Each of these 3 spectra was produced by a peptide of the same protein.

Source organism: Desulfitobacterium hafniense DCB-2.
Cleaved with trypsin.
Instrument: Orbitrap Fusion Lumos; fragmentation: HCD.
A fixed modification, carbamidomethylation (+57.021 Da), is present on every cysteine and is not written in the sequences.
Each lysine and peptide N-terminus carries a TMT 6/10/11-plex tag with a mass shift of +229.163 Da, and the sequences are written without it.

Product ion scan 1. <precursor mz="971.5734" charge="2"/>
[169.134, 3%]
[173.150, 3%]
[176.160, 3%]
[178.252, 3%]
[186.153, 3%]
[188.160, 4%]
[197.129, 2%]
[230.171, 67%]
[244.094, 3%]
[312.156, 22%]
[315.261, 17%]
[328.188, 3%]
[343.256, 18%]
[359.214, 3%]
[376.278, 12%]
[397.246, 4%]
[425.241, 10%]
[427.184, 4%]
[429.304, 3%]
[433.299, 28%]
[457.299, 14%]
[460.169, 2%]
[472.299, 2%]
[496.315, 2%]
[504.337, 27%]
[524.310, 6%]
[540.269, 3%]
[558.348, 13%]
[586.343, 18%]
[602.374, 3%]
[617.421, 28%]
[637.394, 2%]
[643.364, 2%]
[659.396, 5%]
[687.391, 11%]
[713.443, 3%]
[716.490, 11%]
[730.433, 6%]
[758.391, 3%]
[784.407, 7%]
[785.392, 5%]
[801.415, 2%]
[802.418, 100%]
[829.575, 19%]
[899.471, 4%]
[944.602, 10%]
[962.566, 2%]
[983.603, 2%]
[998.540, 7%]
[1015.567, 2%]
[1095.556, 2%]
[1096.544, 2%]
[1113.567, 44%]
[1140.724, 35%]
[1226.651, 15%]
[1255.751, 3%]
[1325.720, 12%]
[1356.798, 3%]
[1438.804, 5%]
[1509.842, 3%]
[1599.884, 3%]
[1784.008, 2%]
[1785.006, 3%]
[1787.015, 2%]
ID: INETDPVDLVLAGK, probability 99%
Annotation: 376.278 is y1 | 433.299 is y2 | 504.337 is y3 | 617.421 is y4 | 716.490 is y5 | 829.575 is y6 | 944.602 is y7 | 1140.724 is y9 | 1255.751 is y10 | 1356.798 is y11 | 1599.884 is y13 | 343.256 is b1 | 457.299 is b2 | 586.343 is b3 | 687.391 is b4 | 802.418 is b5 | 899.471 is b6 | 998.540 is b7 | 1113.567 is b8 | 1226.651 is b9 | 1325.720 is b10 | 1438.804 is b11 | 1509.842 is b12 | 784.407 is b5-H2O | 785.392 is b5-NH3 | 1095.556 is b8-H2O | 1096.544 is b8-NH3 | 315.261 is a1 | 429.304 is a2 | 558.348 is a3 | 659.396 is a4 | 962.566 is precursor-H2O 2+ | 169.134 is int. PV-CO | 197.129 is int. PV | 244.094 is int. NE | 312.156 is int. DPV | 328.188 is int. VDL | 425.241 is int. PVDL | 427.184 is int. DPVD | 460.169 is int. NETD | 524.310 is int. PVDLV | 637.394 is int. PVDLVL | 230.171 is intact tag

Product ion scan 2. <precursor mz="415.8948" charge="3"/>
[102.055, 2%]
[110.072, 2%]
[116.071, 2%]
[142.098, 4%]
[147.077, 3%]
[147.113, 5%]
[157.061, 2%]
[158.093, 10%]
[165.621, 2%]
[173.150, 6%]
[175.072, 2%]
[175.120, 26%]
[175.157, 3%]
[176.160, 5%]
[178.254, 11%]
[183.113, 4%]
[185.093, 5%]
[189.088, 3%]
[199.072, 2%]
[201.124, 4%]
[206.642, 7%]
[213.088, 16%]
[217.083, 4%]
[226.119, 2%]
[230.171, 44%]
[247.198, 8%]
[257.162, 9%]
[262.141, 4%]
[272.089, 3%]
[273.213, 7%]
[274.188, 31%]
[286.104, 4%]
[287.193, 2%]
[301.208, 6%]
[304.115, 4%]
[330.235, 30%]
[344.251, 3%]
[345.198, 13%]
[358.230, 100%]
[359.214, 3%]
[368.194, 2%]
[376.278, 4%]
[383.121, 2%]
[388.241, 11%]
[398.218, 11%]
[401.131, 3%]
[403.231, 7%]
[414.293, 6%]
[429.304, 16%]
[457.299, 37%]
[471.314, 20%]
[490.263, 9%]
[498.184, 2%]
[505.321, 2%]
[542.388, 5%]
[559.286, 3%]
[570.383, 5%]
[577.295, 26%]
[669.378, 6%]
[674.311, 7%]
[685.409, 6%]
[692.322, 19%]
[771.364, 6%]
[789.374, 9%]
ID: QVPDSSEVR, probability 99%
Annotation: 175.120 is y1 | 274.188 is y2 | 403.231 is y3 | 490.263 is y4 | 577.295 is y5 | 692.322 is y6 | 789.374 is y7 | 358.230 is b1 | 457.299 is b2 | 669.378 is b4 | 158.093 is y1-NH3 | 257.162 is y2-NH3 | 559.286 is y5-H2O | 674.311 is y6-H2O | 771.364 is y7-H2O | 330.235 is a1 | 429.304 is a2 | 147.077 is int. SS-CO | 157.061 is int. SS-H2O | 175.072 is int. SS | 185.093 is int. PD-CO | 189.088 is int. SE-CO | 199.072 is int. SE-H2O | 213.088 is int. PD | 217.083 is int. SE | 286.104 is int. SSE-H2O | 304.115 is int. SSE | 102.055 is E immonium | 230.171 is intact tag

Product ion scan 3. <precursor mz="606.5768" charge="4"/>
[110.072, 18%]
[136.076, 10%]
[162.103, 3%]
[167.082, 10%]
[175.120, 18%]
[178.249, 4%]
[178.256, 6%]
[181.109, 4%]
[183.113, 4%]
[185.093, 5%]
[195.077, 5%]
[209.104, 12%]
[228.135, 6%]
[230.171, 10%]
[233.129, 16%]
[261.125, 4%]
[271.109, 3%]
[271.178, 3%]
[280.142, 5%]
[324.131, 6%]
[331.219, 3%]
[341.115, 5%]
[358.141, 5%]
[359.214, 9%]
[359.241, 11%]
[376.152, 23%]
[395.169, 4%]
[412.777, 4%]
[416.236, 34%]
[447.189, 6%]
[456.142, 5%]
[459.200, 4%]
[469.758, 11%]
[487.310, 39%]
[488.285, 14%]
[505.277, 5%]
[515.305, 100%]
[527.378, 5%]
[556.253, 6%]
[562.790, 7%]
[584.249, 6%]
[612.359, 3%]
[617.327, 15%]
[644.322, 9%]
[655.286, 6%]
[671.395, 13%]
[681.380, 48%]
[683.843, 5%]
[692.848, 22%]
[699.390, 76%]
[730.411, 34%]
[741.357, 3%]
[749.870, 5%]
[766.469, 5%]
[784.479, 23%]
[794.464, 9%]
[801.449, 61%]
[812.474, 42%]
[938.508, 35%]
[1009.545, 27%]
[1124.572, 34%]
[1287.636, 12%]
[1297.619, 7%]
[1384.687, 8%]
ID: EGVPSIINPYDAHALEEAIR, probability 99%
Annotation: 175.120 is y1 | 359.241 is y3 | 488.285 is y4 | 617.327 is y5 | 730.411 is y6 | 801.449 is y7 | 938.508 is y8 | 469.758 is y8 2+ | 1009.545 is y9 | 505.277 is y9 2+ | 1124.572 is y10 | 562.790 is y10 2+ | 1287.636 is y11 | 644.322 is y11 2+ | 1384.687 is y12 | 692.848 is y12 2+ | 749.870 is y13 2+ | 359.214 is b1 | 416.236 is b2 | 515.305 is b3 | 612.359 is b4 | 699.390 is b5 | 812.474 is b6 | 271.178 is y2-NH3 | 683.843 is y12-H2O 2+ | 741.357 is y13-NH3 2+ | 681.380 is b5-H2O | 794.464 is b6-H2O | 331.219 is a1 | 487.310 is a3 | 671.395 is a5 | 784.479 is a6 | 167.082 is int. PS-H2O | 181.109 is int. AH-CO | 185.093 is int. PS | 209.104 is int. AH | 228.135 is int. IN | 233.129 is int. PY-CO | 261.125 is int. PY | 280.142 is int. AHA | 324.131 is int. DAH | 376.152 is int. PYD | 395.169 is int. DAHA | 447.189 is int. PYDA | 584.249 is int. PYDAH | 655.286 is int. PYDAHA | 110.072 is H immonium | 136.076 is Y immonium | 230.171 is intact tag

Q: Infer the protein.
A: Electron transfer flavoprotein small subunit (Dhaf_2776, B8FX81).

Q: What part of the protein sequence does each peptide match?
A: QVPDSSEVR (9-17), EGVPSIINPYDAHALEEAIR (28-47), INETDPVDLVLAGK (108-121).

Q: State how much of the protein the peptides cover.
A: The sequence coverage is 43 of 277 residues, equal to 16%.